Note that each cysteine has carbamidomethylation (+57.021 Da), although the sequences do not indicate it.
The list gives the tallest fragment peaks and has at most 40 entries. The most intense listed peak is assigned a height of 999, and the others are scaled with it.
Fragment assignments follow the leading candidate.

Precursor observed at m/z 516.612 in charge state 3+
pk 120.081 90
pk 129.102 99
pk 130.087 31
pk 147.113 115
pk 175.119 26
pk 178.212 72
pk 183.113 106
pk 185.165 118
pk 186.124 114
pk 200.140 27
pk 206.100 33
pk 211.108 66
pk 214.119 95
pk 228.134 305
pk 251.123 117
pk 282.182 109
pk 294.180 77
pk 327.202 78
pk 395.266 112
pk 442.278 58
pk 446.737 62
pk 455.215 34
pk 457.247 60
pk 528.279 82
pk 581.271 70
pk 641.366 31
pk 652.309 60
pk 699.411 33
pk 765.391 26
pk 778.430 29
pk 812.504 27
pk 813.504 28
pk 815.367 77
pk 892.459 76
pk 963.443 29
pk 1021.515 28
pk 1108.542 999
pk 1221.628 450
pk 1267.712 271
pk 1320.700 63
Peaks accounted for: y1 +K at 147.113 | y2 +F at 294.180 | y3 +Y at 457.247 | y4 +A at 528.279 | y5 +L at 641.366 | y6 +H at 778.430 | y7 +N at 892.459 | y7++ at 446.737 | y8 +E at 1021.515 | y9 +S at 1108.542 | y10 +I at 1221.628 | y11 +V at 1320.700 | b2 +LN at 228.134 | b3 +V at 327.202 | y1-H2O at 129.102 | y1-NH3 at 130.087 | b2-NH3 at 211.108 | a2 at 200.140 | internal NV-CO at 186.124 | internal NV at 214.119 | Imm-F at 120.081
Candidate: LNVISENHLAYFK
Confidence: 99%
Mods: none
Chemical formula: C72H110N18O20
Calculated monoisotopic mass: 1546.8144 Da
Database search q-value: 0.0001
From protein: Mediator of RNA polymerase II transcription subunit 24 (LOC113499709, A0A7E5W610)
Species: Trichoplusia ni
Precursor neutral mass: 1546.814 Da
Order not fixed by the main ion series: L1-N2

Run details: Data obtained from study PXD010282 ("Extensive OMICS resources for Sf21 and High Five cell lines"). The study's record names Spodoptera frugiperda and Trichoplusia ni. The sample: strain: High Five; material: cells; extract: tryptic peptides, high pH reversed-phase prefractionated; method: MaxQuant Andromeda peak list, HCD FTMS. Cleavage enzyme: trypsin. The software merged each recognised isotope cluster into one peak at charge 1.